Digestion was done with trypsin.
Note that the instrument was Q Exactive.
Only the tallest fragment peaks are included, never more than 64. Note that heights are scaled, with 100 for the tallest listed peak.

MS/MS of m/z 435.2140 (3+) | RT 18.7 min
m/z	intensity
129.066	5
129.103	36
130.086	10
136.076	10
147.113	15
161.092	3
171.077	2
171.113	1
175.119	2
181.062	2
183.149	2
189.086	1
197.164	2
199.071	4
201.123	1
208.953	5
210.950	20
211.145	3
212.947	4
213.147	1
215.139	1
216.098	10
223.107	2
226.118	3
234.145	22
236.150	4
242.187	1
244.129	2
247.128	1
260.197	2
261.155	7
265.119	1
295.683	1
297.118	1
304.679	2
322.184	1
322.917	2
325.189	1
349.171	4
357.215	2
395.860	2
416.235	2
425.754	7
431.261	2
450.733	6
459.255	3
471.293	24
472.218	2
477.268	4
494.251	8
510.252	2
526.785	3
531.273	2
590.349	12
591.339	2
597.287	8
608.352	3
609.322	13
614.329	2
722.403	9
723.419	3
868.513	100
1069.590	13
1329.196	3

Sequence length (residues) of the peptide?
11 amino acid residues.

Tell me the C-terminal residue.
Lysine, written K.

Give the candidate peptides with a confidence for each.
TNTSYEHPLNK 0.99

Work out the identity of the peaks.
{"129.10": "y1-H2O", "130.09": "y1-NH3", "136.08": "immonium Y", "147.11": "y1", "199.07": "b2-NH3", "216.10": "b2", "236.15": "y4++", "244.13": "y2-NH3", "261.16": "y2", "304.68": "y5++", "325.19": "internal PLN", "357.22": "y3-NH3", "450.73": "y7++", "471.29": "y4", "494.25": "y8++", "608.35": "y5"}
Likely also present: KLENEVLKDSK/3 at m/z 434.91, with y2 234.15, b2 242.19, y3 349.17, y4 477.27, y5 590.35, b9 1069.59